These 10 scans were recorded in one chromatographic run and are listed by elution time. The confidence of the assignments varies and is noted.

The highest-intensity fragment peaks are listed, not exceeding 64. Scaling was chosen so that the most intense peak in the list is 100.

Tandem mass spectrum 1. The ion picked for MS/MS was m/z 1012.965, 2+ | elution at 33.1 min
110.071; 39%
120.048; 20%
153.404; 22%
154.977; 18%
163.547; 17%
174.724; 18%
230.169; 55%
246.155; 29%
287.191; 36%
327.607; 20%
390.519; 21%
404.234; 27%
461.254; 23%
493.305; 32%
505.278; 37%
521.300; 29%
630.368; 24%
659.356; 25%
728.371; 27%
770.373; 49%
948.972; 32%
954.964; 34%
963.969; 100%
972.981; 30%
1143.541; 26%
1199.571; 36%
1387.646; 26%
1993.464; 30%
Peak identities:
| m/z | ion |
|---|---|
| 1199.571 | y12 |
| 404.234 | b2 |
| 505.278 | b3 |
| 659.356 | b5 |
| 728.371 | b6-H3PO4 |
| 963.969 | precursor-H3PO4++ |
| 110.071 | immonium H |
| 230.169 | cleaved tag |
Putative IDs: {"(tmt)-SSTPGS(ph)PTHVSSGSNASR": "60%", "something else": "40%"}

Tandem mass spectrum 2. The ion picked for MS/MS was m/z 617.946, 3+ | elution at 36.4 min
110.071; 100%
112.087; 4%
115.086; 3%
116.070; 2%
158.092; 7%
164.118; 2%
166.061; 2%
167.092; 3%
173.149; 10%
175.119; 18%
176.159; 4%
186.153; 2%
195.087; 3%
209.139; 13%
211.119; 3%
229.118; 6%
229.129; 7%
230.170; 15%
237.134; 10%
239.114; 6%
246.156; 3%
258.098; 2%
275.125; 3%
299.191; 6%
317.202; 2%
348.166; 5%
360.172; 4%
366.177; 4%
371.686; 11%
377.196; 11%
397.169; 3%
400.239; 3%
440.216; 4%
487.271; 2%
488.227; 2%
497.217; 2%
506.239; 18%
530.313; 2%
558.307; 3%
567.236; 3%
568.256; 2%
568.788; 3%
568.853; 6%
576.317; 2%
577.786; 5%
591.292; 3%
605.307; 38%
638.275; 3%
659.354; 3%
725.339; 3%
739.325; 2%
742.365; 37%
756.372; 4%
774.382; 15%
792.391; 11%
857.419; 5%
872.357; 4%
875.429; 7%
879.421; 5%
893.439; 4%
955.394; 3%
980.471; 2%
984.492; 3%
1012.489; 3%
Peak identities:
| m/z | ion |
|---|---|
| 175.119 | y1 |
| 246.156 | y2 |
| 377.196 | y3 |
| 506.239 | y4 |
| 605.307 | y5 |
| 742.365 | y6 |
| 371.686 | y6++ |
| 879.421 | y7 |
| 440.216 | y7++ |
| 980.471 | y8 |
| 397.169 | b1 |
| 872.357 | b6 |
| 158.092 | y1-NH3 |
| 229.129 | y2-NH3 |
| 360.172 | y3-NH3 |
| 488.227 | y4-H2O |
| 725.339 | y6-NH3 |
| 400.239 | b2-H3PO4 |
| 487.271 | b3-H3PO4 |
| 567.236 | b3-H2O |
| 558.307 | b4-H3PO4 |
| 638.275 | b4-H2O |
| 659.354 | b5-H3PO4 |
| 739.325 | b5-H2O |
| 774.382 | b6-H3PO4 |
| 875.429 | b7-H3PO4 |
| 955.394 | b7-H2O |
| 1012.489 | b8-H3PO4 |
| 209.139 | int. HV-CO |
| 211.119 | int. TH-CO |
| 229.118 | int. VE |
| 237.134 | int. HV |
| 239.114 | int. TH |
| 275.125 | int. HH |
| 348.166 | int. HVE-H2O |
| 366.177 | int. HVE |
| 497.217 | int. HVEM |
| 110.071 | immonium H |
| 112.087 | immonium R-NH3 |
| 230.170 | cleaved tag |
Putative IDs: {"(tmt)-S(ph)TSATDTHHVEMAR": "70%", "(tmt)-ST(ph)SATDTHHVEMAR": "20%"}
Same sequence; the site is what is uncertain.

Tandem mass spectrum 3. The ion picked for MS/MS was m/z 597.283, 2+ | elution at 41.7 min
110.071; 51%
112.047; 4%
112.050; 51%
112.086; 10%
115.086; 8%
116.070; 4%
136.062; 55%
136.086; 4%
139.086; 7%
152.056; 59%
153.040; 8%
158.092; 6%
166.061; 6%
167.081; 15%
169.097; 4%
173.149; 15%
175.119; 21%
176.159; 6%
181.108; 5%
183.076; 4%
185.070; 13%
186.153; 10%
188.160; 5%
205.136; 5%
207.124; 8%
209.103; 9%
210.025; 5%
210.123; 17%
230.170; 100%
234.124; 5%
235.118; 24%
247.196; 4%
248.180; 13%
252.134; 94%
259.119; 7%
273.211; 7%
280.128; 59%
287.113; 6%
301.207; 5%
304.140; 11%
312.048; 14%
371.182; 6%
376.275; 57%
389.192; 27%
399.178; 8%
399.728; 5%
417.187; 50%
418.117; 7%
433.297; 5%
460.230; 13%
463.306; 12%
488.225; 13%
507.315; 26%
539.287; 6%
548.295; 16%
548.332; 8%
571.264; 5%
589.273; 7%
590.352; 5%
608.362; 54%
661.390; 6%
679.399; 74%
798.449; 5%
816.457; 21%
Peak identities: none made
Putative IDs: unknown

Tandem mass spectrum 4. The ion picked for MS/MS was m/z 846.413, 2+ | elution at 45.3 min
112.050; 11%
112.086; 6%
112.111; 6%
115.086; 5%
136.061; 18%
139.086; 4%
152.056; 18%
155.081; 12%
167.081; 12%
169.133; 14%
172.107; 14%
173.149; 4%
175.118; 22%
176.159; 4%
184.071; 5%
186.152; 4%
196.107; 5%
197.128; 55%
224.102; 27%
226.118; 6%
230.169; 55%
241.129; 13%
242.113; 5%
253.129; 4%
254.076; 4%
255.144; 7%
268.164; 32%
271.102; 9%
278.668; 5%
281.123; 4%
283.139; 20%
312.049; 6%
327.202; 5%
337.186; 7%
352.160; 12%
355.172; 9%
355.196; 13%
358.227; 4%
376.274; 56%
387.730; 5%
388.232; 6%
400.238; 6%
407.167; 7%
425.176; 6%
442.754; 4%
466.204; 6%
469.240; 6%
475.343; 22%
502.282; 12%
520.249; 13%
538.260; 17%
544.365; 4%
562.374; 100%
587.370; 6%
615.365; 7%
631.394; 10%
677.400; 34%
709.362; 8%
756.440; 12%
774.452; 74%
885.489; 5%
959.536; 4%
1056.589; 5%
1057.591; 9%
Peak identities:
| m/z | ion |
|---|---|
| 376.274 | y1 |
| 358.227 | b2 |
| 502.282 | b4 |
| 615.365 | b5 |
| 466.204 | y6-H2O++ |
| 587.370 | a5 |
| 230.169 | cleaved tag |
Putative IDs: {"(tmt)-GAGSIAGAS(ph)AS(ph)PK(tmt)": "30%", "(tmt)-QGSGS(ph)RQSPSHVR": "10%", "something else": "60%"}
More than one peptide fits the precursor and some of the fragments.

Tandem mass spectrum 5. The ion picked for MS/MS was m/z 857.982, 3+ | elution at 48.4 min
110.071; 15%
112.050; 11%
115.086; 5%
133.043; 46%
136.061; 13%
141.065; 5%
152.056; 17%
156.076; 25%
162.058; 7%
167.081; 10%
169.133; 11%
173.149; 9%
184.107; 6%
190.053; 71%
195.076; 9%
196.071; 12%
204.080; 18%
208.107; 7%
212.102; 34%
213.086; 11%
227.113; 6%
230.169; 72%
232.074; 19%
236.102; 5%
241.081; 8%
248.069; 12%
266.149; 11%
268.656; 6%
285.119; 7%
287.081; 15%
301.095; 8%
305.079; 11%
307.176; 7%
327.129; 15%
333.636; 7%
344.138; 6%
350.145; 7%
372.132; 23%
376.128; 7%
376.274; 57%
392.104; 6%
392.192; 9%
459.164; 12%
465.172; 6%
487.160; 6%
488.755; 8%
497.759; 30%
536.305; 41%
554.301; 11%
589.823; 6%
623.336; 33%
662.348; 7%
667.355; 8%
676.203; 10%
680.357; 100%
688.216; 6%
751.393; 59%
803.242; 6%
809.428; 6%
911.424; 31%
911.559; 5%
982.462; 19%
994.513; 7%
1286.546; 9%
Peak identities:
| m/z | ion |
|---|---|
| 376.274 | y1 |
| 536.305 | y2 |
| 268.656 | y2++ |
| 623.336 | y3 |
| 680.357 | y4 |
| 751.393 | y5 |
| 911.424 | y6 |
| 982.462 | y7 |
| 1286.546 | y10 |
| 190.053 | b1 |
| 305.079 | b2 |
| 676.203 | b5 |
| 662.348 | y4-H2O |
| 241.081 | b2-CH4SO |
| 162.058 | a1 |
| 184.107 | int. PN-CO |
| 204.080 | int. C(cam)A-CO |
| 212.102 | int. PN |
| 213.086 | int. DP |
| 232.074 | int. C(cam)A |
| 248.069 | int. C(cam)S |
| 327.129 | int. DPN |
| 372.132 | int. PNC(cam) |
| 376.128 | int. GSC(cam)A |
| 392.104 | int. C(cam)AC(cam) |
| 459.164 | int. PNC(cam)S |
| 487.160 | int. DPNC(cam) |
| 133.043 | immonium C(cam) |
| 230.169 | cleaved tag |
Putative IDs: {"(ac)-M(ox)DPNC(cam)SC(cam)S(ph)PVGSC(cam)AC(cam)AGSC(cam)K(tmt)": "75%", "(ac)-M(ox)DPNC(cam)S(ph)C(cam)SPVGSC(cam)AC(cam)AGSC(cam)K(tmt)": "20%"}
Same sequence; the site is what is uncertain.

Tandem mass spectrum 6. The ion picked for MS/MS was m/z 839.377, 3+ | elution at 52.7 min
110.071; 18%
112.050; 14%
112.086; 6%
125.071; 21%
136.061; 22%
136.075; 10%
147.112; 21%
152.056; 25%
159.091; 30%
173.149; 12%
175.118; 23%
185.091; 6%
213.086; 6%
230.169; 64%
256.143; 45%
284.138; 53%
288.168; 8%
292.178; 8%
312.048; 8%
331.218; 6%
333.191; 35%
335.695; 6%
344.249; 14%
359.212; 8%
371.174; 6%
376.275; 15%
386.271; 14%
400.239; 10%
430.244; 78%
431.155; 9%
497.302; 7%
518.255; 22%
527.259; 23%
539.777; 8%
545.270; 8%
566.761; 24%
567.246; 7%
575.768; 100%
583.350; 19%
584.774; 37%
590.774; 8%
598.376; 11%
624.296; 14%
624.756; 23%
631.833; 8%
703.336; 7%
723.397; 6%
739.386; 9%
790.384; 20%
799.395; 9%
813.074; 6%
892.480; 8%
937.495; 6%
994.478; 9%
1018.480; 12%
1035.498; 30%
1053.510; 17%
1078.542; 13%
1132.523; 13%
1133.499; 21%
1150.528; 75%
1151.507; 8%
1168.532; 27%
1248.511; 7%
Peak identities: none made
Putative IDs: unidentified

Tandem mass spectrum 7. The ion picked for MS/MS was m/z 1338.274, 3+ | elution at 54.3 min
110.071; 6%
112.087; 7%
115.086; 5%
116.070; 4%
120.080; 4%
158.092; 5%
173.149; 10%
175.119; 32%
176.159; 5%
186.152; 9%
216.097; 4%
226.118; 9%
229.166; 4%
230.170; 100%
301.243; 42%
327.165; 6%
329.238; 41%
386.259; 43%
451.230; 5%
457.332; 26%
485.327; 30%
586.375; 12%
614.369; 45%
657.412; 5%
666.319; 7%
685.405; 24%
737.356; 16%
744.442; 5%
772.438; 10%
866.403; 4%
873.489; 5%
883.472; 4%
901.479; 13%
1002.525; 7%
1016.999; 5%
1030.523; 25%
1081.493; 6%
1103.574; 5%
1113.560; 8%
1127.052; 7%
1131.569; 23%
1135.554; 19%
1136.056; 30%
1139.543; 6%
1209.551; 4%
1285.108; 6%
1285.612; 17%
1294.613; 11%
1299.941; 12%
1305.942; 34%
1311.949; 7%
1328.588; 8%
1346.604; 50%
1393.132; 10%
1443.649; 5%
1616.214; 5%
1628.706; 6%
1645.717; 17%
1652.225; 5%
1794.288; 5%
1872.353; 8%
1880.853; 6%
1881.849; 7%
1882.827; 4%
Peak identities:
| m/z | ion |
|---|---|
| 175.119 | y1 |
| 451.230 | y3 |
| 226.118 | y3++ |
| 666.319 | y5 |
| 737.356 | y6 |
| 866.403 | y7 |
| 1081.493 | y9 |
| 1209.551 | y10 |
| 1346.604 | y11 |
| 1645.717 | y14 |
| 329.238 | b1 |
| 386.259 | b2 |
| 485.327 | b3 |
| 614.369 | b4 |
| 685.405 | b5 |
| 772.438 | b6 |
| 901.479 | b7 |
| 1030.523 | b8 |
| 1131.569 | b9 |
| 1016.999 | b18++ |
| 158.092 | y1-NH3 |
| 1328.588 | y11-H2O |
| 1882.827 | y17-H3PO4 |
| 883.472 | b7-H2O |
| 1113.560 | b9-H2O |
| 1135.554 | b21-H3PO4++ |
| 1285.108 | b24-H3PO4++ |
| 301.243 | a1 |
| 457.332 | a3 |
| 586.375 | a4 |
| 657.412 | a5 |
| 744.442 | a6 |
| 873.489 | a7 |
| 1002.525 | a8 |
| 1103.574 | a9 |
| 216.097 | int. QS |
| 327.165 | int. TPQ |
| 110.071 | immonium H |
| 112.087 | immonium R-NH3 |
| 120.080 | immonium F |
| 230.170 | cleaved tag |
| 1136.056 | b21-H3PO4++ isotope |
| 1285.612 | b24-H3PO4++ isotope |
Putative IDs: {"(tmt)-VGVEASEETPQTSSSSARPGT(ph)PSDHQSQEASQFER": "95%"}

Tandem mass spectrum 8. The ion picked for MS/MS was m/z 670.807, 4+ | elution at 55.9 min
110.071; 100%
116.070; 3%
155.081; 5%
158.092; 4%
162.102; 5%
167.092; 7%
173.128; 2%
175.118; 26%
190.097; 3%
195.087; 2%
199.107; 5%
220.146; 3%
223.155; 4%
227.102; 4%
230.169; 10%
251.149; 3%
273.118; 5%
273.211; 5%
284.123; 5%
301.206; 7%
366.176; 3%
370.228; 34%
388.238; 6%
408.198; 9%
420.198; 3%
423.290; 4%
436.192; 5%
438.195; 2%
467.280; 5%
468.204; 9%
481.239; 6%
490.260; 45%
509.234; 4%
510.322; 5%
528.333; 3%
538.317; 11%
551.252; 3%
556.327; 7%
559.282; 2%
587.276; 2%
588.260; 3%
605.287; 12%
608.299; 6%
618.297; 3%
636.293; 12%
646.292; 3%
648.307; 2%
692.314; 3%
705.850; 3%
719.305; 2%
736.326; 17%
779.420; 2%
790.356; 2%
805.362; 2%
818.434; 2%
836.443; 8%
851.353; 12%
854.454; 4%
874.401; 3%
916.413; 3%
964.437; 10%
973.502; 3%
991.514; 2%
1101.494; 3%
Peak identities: none made
Putative IDs: no confident match

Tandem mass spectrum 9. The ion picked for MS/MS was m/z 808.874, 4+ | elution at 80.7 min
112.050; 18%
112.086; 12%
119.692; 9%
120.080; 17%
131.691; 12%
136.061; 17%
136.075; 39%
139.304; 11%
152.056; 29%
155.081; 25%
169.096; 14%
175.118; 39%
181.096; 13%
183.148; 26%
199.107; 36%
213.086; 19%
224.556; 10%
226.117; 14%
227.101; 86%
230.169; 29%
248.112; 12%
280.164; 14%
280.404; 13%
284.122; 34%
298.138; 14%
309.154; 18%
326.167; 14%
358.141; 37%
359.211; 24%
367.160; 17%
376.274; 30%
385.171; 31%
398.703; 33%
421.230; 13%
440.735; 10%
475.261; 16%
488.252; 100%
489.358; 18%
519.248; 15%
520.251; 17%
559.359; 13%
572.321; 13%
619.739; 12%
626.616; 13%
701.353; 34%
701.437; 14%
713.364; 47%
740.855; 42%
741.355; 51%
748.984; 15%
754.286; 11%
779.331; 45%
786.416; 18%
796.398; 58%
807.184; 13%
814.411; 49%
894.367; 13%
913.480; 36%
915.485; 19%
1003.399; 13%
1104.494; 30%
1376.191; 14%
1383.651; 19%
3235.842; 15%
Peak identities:
| m/z | ion |
|---|---|
| 175.118 | y1 |
| 519.248 | y4 |
| 779.331 | y6 |
| 1104.494 | y9 |
| 359.211 | b1 |
| 488.252 | b2 |
| 713.364 | b4 |
| 814.411 | b5 |
| 913.480 | b6 |
| 1383.651 | y12-H3PO4 |
| 740.855 | y13-H3PO4++ |
| 796.398 | b5-H2O |
| 786.416 | a5 |
| 284.122 | int. PGE |
| 326.167 | int. VPE |
| 358.141 | int. PEM |
| 385.171 | int. PGET |
| 112.086 | immonium R-NH3 |
| 230.169 | cleaved tag |
| 741.355 | y13-H3PO4++ isotope |
Putative IDs: {"(tmt)-EEPQTVPEMPGETPPLS(ph)PIDMESQER": "90%"}

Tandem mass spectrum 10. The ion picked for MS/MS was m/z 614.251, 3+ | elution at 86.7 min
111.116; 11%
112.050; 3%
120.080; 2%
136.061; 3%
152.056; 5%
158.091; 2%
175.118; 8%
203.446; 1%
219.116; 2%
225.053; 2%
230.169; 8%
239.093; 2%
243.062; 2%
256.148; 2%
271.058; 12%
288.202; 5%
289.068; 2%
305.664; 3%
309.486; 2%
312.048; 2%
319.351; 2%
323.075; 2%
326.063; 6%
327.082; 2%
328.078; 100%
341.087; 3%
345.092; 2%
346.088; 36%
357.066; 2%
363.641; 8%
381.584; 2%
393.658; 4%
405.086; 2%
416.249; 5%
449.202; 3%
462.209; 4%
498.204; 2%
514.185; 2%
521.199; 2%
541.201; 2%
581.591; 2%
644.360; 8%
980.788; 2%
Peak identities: none made
Putative IDs: not identified

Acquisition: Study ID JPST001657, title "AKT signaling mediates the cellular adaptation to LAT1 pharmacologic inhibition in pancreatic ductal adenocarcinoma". Sample source (organism): Homo sapiens. The protein sample was treated with trypsin for digestion. The instrument was Q Exactive.